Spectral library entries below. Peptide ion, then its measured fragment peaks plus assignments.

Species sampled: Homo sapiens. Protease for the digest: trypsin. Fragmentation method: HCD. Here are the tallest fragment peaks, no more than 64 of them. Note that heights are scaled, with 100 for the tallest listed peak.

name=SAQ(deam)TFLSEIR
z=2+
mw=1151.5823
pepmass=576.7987
peak	m/z	Rel. Int. [%]	assignment
1	120.081	14	immonium F
2	129.103	2
3	131.082	56	a2
4	136.076	2
5	159.077	64	b2
6	175.119	15	y1
7	185.093	5
8	195.077	1
9	199.181	2
10	201.088	6	int. AQ(deam)
11	203.103	5	int. Q(deam)T-CO
12	213.087	14	int. Q(deam)T-H2O
13	217.081	2	int. SE
14	221.129	6	int. TF-CO
15	231.096	7	int. Q(deam)T
16	233.165	4
17	244.092	1
18	249.124	6	int. TF
19	260.125	2	a3
20	270.108	2	b3-H2O
21	271.176	4	y2-NH3
22	284.011	1
23	284.125	2	int. AQ(deam)T-H2O
24	288.119	24	b3
25	288.204	32	y2
26	302.135	2	int. AQ(deam)T
27	313.025	2
28	314.151	4
29	330.168	2	int. LSE
30	342.147	6
31	353.147	2
32	355.071	2
33	360.156	6	int. Q(deam)TF-H2O
34	371.157	13	b4-H2O
35	378.166	2	int. Q(deam)TF
36	382.718	2	y6++
37	389.169	13	b4
38	417.246	13	y3
39	454.980	2
40	479.755	5
41	488.265	2
42	488.760	2	y8-H2O++
43	490.231	5
44	500.215	2
45	504.279	83	y4
46	508.249	1
47	518.226	9	b5-H2O
48	524.277	4	y9-H2O++
49	536.234	4	b5
50	558.788	4
51	567.799	7	prec-H2O++
52	599.353	2	y5-H2O
53	600.338	2	y5-NH3
54	617.364	100	y5
55	631.306	2	b6-H2O
56	654.859	2
57	746.419	2	y6-H2O
58	764.432	87	y6
59	819.685	1
60	847.462	2	y7-H2O
61	848.472	2
62	865.480	93	y7
63	976.514	16	y8-H2O
64	994.523	43	y8
Conf.: firm

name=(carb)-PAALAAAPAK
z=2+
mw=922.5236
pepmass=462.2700
peak	m/z	Rel. Int. [%]	assignment
1	120.081	9
2	129.103	9	y1-H2O
3	130.086	3	y1-NH3
4	136.075	15
5	141.066	42	b1
6	141.102	4	int. AP-CO
7	147.113	10	y1
8	167.055	7
9	169.097	9	int. AP
10	173.129	3
11	175.119	9
12	184.108	13	a2
13	201.123	7	y2-NH3
14	212.103	100	b2
15	218.150	4	y2
16	219.116	4
17	230.113	3
18	240.134	7	int. AAP
19	245.074	3
20	254.893	9
21	255.145	9	a3
22	256.166	3	int. AAL
23	263.139	16
24	283.140	82	b3
25	311.136	15
26	315.169	3
27	315.202	94	y3
28	322.152	4
29	327.201	6	int. AALA
30	329.146	3
31	341.016	8
32	348.879	14
33	356.198	3
34	359.028	96
35	359.239	9
36	386.238	22	y4
37	396.223	20	b4
38	399.218	8
39	424.218	3
40	429.088	37
41	445.119	4
42	454.239	3
43	454.735	13
44	457.277	23	y5
45	467.261	4	b5
46	469.218	3
47	487.248	4
48	496.298	8
49	513.770	8
50	514.274	8
51	525.263	3
52	528.313	61	y6
53	598.367	4
54	606.340	4
55	639.358	12
56	641.397	61	y7
57	693.368	3
58	695.416	3
59	706.382	3	b8
60	710.392	11
61	712.435	36	y8
62	783.472	18	y9
63	793.452	11
64	797.425	25
Conf.: firm

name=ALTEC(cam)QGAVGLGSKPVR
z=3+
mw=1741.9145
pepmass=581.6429
peak	m/z	Rel. Int. [%]	assignment
1	101.072	17	immonium Q
2	110.072	26
3	120.081	18
4	129.103	42
5	133.043	18	immonium C(cam)
6	136.076	35
7	143.118	18	int. AV-CO
8	147.113	6
9	157.134	100	a2
10	171.113	17	int. AV
11	173.129	27
12	175.119	29	y1
13	177.102	11
14	185.129	53	b2
15	197.128	10	int. PV
16	201.123	10
17	203.104	25	int. TE-CO
18	213.086	10	int. TE-H2O
19	231.097	26	int. TE
20	249.159	13
21	251.143	26
22	256.152	6
23	260.042	10
24	268.165	12	b3-H2O
25	286.176	11	b3
26	289.098	17	int. C(cam)Q
27	348.163	14
28	369.223	6
29	371.240	22	y3
30	404.227	12
31	407.250	22	y8++
32	443.574	17
33	456.785	18	y9++
34	466.279	33
35	501.278	83
36	511.298	10
37	514.267	6
38	520.815	45	y11++
39	575.643	24	prec-H2O+++
40	576.329	29	y12-NH3++
41	584.843	26	y12++
42	601.826	6
43	633.297	6
44	638.293	13
45	643.391	40	y6
46	644.386	12
47	656.337	10
48	664.858	77	y13++
49	715.403	10
50	720.372	13	y14-H2O++
51	720.875	13	y14-NH3++
52	729.384	29	y14++
53	730.378	6
54	750.903	10
55	756.474	6	y7
56	772.315	12
57	779.905	61	y15++
58	813.497	64	y8
59	818.428	10
60	912.560	20	y9
61	913.552	12
62	932.470	6
63	1040.633	24	y11
64	1041.613	14
Conf.: good

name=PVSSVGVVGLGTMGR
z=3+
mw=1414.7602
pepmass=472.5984
peak	m/z	Rel. Int. [%]	assignment
1	102.056	7
2	104.054	10	immonium M
3	110.072	13
4	112.088	5	immonium R-NH3
5	115.088	6
6	120.082	30
7	129.103	18	int. VG-CO
8	130.087	8
9	136.077	20
10	143.119	26	int. GL-CO
11	147.114	9
12	157.098	7	int. VG
13	158.093	10	y1-NH3
14	159.077	8	int. GT
15	169.098	8	int. VS-H2O
16	169.135	26	a2
17	171.114	11	int. GL
18	173.130	7
19	175.120	34	y1
20	183.150	15
21	186.125	23
22	187.109	7	int. VS
23	187.145	6
24	197.130	18	b2
25	201.125	8
26	211.145	10
27	214.120	6
28	215.115	8	y2-NH3
29	215.140	7
30	232.142	11	y2
31	254.151	6
32	266.151	8	b3-H2O
33	272.174	14
34	284.162	17	b3
35	308.667	7	y6-H2O++
36	346.155	7	y3-NH3
37	353.183	7	b4-H2O
38	363.179	11	y3
39	412.218	6
40	417.232	18
41	430.232	5
42	452.251	6	b5-H2O
43	464.231	18	y4
44	491.264	11
45	492.251	6
46	500.289	7
47	503.242	16	y5-H2O
48	504.236	6
49	509.274	12	b6-H2O
50	521.253	100	y5
51	523.251	7
52	527.285	30	b6
53	586.376	6
54	598.361	9	a7
55	608.344	9	b7-H2O
56	623.318	16
57	626.355	23	b7
58	634.338	17	y6
59	673.347	12	y7-H2O
60	691.359	70	y7
61	733.440	29
62	736.402	13
63	788.413	8
64	790.428	11	y8
Conf.: firm